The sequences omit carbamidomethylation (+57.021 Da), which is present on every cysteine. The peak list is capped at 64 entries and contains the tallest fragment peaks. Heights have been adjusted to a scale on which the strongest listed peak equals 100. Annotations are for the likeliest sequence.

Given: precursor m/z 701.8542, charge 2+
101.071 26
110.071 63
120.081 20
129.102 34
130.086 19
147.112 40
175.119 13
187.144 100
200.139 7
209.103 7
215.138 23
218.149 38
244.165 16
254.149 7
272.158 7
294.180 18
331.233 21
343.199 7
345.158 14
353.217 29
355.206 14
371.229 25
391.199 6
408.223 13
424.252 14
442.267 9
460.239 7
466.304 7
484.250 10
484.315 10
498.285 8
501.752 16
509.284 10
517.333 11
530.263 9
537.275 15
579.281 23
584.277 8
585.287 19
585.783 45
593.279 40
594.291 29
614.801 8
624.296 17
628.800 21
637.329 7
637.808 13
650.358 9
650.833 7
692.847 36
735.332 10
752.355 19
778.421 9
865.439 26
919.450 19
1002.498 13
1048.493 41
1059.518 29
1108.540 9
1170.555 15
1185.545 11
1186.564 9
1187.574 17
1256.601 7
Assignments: 187.144 = a2+; 110.071 = imm(H); 585.783 = y10-NH3++; 147.112 = y1+; 692.847 = prec-NH3++; 129.102 = y1-H2O+; 594.291 = y10++; 1059.518 = y9+; 101.071 = imm(Q); 215.138 = b2+; 120.081 = imm(F); 585.287 = y10-H2O++; 130.086 = y1-NH3+; 752.355 = y6+; 294.180 = y2+; 624.296 = y5+; 1187.574 = y10+; 501.752 = y8++; 1170.555 = y10-NH3+; 537.275 = b5+; 1002.498 = y8+; 408.223 = y3+; 735.332 = y6-NH3+; 509.284 = a5+; 1108.540 = b10+; 530.263 = y9++; 650.358 = b6+; 778.421 = b7+; 650.833 = y11++; 343.199 = b3+; 391.199 = y3-NH3+
Shortlist:
1) TIQGHLQSENFK as its M+1 isotope [90%]
Modified residues: none | Formula: C61H96N18O20 | Calculated mass: 1400.7048 Da | Explained intensity: 58% | From protein: U2 snRNP-associated SURP motif-containing protein (U2SURP, O15042) | Protein's organism: Homo sapiens | Precursor neutral mass: 1401.694 Da (M+1 peak) | Order not fixed by the main ion series: S8-E9

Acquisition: The sample was prepared from Homo sapiens. Conditions of this sample: material: cell line; strain: TYKNUCP. Protease for the digest: trypsin. Ion dissociation was performed by HCD.